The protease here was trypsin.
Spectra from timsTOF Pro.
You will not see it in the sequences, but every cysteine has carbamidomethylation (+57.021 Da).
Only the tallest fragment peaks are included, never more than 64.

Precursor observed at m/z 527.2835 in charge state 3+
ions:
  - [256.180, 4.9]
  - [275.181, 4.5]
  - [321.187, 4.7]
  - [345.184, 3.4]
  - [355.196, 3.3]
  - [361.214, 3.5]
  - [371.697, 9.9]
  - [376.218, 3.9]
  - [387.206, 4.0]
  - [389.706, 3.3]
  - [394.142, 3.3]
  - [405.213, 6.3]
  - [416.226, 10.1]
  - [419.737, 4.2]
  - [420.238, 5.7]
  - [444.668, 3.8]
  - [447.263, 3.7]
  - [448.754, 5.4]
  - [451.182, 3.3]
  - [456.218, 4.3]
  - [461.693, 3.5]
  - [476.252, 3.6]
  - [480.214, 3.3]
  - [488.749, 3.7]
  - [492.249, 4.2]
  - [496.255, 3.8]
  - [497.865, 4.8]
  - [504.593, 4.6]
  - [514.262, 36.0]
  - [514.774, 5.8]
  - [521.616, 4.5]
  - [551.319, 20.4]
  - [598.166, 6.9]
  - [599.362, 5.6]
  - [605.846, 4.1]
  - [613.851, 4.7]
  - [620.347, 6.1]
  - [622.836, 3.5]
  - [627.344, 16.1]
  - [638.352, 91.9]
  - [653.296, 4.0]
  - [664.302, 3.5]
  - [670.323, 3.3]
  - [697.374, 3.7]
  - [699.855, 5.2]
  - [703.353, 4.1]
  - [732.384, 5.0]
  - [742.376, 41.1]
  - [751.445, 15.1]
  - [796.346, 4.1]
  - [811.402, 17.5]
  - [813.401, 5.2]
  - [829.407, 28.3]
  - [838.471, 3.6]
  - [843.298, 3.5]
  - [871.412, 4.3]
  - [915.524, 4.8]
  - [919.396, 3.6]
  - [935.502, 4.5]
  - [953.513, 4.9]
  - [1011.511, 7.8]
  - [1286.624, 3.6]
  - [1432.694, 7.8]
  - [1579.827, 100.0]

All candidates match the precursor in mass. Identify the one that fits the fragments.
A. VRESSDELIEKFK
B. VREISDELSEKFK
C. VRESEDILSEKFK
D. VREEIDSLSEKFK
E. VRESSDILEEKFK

VREEIDSLSEKFK, choice D. How many b and y ions match? 2 for A, 6 for B, 6 for C, 12 for D and 2 for E.

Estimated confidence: 99%
Fragment assignments: 256.180 (b(2)), 371.697 (b(6) 2+), 376.218 (y(6) 2+), 387.206 (int EKF-H2O), 405.213 (int EKF), 419.737 (y(7) 2+), 492.249 (int SEKF), 496.255 (b(4)-H2O), 514.262 (b(4)), 521.616 (parent-NH3 3+), 551.319 (y(4)), 620.347 (y(5)-H2O), 627.344 (b(5)), 638.352 (y(5)), 732.384 (y(12)-NH3 2+), 742.376 (b(6)), 751.445 (y(6)), 811.402 (b(7)-H2O), 829.407 (b(7)), 838.471 (y(7)), 1011.511 (b(9)-H2O), 1579.827 (parent)